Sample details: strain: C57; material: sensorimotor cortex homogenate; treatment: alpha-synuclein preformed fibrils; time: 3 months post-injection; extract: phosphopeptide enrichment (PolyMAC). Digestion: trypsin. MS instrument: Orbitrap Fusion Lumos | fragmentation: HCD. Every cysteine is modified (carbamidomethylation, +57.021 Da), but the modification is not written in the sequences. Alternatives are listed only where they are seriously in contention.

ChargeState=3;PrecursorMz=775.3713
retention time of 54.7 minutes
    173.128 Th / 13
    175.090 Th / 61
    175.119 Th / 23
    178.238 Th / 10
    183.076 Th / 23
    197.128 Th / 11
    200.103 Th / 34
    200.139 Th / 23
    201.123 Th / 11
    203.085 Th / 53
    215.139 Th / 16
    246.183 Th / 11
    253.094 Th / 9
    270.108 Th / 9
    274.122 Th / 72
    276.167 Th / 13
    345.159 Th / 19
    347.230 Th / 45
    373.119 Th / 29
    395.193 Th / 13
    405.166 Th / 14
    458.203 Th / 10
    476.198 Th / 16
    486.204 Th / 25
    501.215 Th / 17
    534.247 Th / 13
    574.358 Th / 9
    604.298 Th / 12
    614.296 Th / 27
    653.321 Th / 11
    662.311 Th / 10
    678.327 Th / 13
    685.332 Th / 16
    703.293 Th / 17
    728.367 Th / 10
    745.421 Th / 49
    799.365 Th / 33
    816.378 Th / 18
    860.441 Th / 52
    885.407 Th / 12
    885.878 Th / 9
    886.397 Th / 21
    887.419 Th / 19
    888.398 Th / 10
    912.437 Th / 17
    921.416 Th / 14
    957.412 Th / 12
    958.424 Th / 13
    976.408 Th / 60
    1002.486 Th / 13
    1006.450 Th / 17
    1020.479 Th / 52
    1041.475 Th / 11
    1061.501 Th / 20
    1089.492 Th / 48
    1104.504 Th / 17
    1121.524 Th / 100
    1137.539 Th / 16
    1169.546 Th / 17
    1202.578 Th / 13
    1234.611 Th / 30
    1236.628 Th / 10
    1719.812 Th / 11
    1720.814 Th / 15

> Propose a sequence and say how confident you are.
1) AQLGIADENGWQEIHQACQR, probability 0.99

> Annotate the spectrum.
{"200.103": "b(2)", "799.365": "y(6)", "183.076": "b(2)-NH3", "175.119": "y(1)", "887.419": "b(16)-NH3^2", "912.437": "b(9)", "1169.546": "y(9)", "1006.450": "y(17)^2", "1137.539": "b(11)-H2O", "921.416": "y(15)^2", "534.247": "y(4)", "678.327": "y(10)^2", "1041.475": "y(8)", "662.311": "y(5)", "885.878": "y(14)^2"}

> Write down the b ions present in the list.
b2 and b9.

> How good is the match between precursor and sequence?
From the calculated m/z, 775.3661, an error of +6.7 ppm follows.

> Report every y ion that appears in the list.
y1, y4, y5, y6, y8, y9, y10, y14, y15 and y17.

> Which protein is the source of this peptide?
SH3 and multiple ankyrin repeat domains protein 1 (Shank1, D3YZU1), residues 305 to 324.